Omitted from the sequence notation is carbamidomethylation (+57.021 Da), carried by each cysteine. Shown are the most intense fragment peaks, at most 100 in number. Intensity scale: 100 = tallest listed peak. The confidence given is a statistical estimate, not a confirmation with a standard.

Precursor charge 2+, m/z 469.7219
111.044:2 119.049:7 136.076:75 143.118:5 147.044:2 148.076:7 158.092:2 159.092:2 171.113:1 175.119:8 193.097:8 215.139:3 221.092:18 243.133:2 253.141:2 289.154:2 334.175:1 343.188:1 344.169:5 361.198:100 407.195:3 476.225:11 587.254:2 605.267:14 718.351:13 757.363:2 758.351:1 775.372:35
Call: YGLEDWR (prob. 0.99)
Modifications: none; Chemical formula: C43H59N11O13; Precursor error: -0.1 ppm; Intensity explained: 93%; Bonds covered: 6 of 6; Protein: IQ domain-containing protein H (IQCH, Q86VS3); Location: 688-694; Observed mass: 937.429 Da; Order not shown by the fragments: none
Peaks accounted for:
y2: 361.198
immonium Y: 136.076
y6: 775.372
b2: 221.092
y4: 605.267
y5: 718.351
y3: 476.225
y1: 175.119
a2: 193.097
y2-NH3: 344.169
internal GL-CO: 143.118
internal LE-CO: 215.139
internal LE: 243.133
immonium W: 159.092
y1-NH3: 158.092
y4-H2O: 587.254
y6-H2O: 757.363
internal GL: 171.113
b3: 334.175
y2-H2O: 343.188
y6-NH3: 758.351

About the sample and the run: The sample was obtained from Homo sapiens. Proteolytic enzyme: trypsin. Fragmentation by HCD.